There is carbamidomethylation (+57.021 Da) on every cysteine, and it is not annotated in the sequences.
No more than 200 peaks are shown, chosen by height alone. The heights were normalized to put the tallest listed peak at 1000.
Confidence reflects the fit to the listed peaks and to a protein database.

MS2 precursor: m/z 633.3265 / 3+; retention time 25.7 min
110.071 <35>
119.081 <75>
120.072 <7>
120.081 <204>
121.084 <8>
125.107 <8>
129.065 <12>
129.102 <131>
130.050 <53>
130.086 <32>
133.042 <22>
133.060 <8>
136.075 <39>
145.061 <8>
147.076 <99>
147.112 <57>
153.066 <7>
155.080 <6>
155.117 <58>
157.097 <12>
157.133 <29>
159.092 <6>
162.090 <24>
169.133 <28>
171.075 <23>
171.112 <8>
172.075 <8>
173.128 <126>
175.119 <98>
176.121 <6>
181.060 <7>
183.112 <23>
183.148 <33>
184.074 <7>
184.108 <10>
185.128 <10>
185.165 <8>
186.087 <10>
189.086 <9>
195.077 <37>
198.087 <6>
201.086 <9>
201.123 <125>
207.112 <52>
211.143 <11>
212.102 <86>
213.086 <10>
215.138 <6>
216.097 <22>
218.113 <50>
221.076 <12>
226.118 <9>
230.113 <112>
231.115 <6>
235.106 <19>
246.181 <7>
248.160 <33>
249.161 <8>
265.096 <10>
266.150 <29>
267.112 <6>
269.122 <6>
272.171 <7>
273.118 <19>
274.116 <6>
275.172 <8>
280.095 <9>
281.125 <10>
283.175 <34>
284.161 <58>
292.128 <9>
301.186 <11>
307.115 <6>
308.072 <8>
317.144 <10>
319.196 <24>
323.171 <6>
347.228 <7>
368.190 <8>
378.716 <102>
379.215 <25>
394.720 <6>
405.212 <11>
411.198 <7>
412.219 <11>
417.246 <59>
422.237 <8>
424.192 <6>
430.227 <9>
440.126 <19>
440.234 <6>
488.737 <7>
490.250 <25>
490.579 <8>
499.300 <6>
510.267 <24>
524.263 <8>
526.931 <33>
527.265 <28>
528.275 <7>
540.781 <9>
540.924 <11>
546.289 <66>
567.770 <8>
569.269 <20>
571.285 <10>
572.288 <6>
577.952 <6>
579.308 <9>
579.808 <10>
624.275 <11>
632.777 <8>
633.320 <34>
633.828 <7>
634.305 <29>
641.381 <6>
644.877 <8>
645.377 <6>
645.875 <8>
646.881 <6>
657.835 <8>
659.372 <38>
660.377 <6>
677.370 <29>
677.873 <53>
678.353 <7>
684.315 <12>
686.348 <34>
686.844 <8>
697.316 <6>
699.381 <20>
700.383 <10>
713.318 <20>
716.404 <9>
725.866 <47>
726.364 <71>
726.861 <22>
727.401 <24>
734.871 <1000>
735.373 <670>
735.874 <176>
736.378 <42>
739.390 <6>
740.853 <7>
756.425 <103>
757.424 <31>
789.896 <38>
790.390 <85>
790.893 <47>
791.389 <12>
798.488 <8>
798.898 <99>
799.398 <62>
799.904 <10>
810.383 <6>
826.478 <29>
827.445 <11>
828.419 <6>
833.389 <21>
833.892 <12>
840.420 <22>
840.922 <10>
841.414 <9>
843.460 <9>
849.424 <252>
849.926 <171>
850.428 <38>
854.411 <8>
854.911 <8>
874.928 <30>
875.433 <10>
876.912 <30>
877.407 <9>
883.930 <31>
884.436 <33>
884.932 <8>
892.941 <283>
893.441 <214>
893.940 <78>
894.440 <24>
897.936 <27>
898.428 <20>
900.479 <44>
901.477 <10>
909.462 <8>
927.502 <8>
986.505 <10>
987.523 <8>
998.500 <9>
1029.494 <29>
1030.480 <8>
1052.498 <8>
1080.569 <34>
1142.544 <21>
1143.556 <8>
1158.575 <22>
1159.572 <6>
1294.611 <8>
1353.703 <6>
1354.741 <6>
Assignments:
175.119,y(1)+
417.246,y(3)+
546.289,y(4)+
659.372,y(5)+
756.425,y(6)+
378.716,y(6)++
843.460,y(7)+
422.237,y(7)++
900.479,y(8)+
1158.575,y(10)+
657.835,y(11)++
686.348,y(12)++
734.871,y(13)++
798.898,y(14)++
849.424,y(15)++
892.941,y(16)++
201.123,b(2)+
430.227,b(4)+
998.500,b(9)+
1142.544,b(11)+
528.275,y(4)-H2O+
739.390,y(6)-NH3+
725.866,y(13)-H2O++
726.364,y(13)-NH3++
789.896,y(14)-H2O++
790.390,y(14)-NH3++
840.420,y(15)-H2O++
883.930,y(16)-H2O++
183.112,b(2)-H2O+
284.161,b(3)-H2O+
412.219,b(4)-H2O+
173.128,a(2)+
145.061,int. GS
155.080,int. PG
171.075,int. ST-H2O
183.148,int. PL-CO
189.086,int. ST
211.143,int. PL
212.102,int. TQ-H2O
226.118,int. QP
230.113,int. TQ
317.144,int. STQ
569.269,int. PGREE
176.121,y(1)+ isotope
231.115,int. TQ isotope
379.215,y(6)++ isotope
660.377,y(5)+ isotope
686.844,y(12)++ isotope
726.861,y(13)-NH3++ isotope
735.373,y(13)++ isotope
735.874,y(13)++ 2nd isotope
736.378,y(13)++ 3rd isotope
757.424,y(6)+ isotope
790.893,y(14)-NH3++ isotope
791.389,y(14)-NH3++ 2nd isotope
799.398,y(14)++ isotope
799.904,y(14)++ 2nd isotope
840.922,y(15)-H2O++ isotope
849.926,y(15)++ isotope
850.428,y(15)++ 2nd isotope
884.436,y(16)-H2O++ isotope
884.932,y(16)-H2O++ 2nd isotope
893.441,y(16)++ isotope
893.940,y(16)++ 2nd isotope
894.440,y(16)++ 3rd isotope
901.477,y(8)+ isotope
1143.556,b(11)+ isotope
1159.572,y(10)+ isotope
Best hit: LSTQPGREEGSPLELER
Reliability: high
Intensity explained: 67% | Organism: Homo sapiens | Neutral mass: 1896.958 Da | Residues whose order the peaks leave open: L15-E16

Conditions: Sample source (organism): Homo sapiens. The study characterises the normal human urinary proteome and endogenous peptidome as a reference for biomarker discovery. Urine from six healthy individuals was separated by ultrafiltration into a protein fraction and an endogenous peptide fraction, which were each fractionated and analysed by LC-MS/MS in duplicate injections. Experimental condition: material: urine; clinical group: healthy; extract: protein fraction (ultrafiltration retentate, digested); fraction: fraction 6; method: LC-MS/MS, Q Exactive. Fragmentation was done with HCD.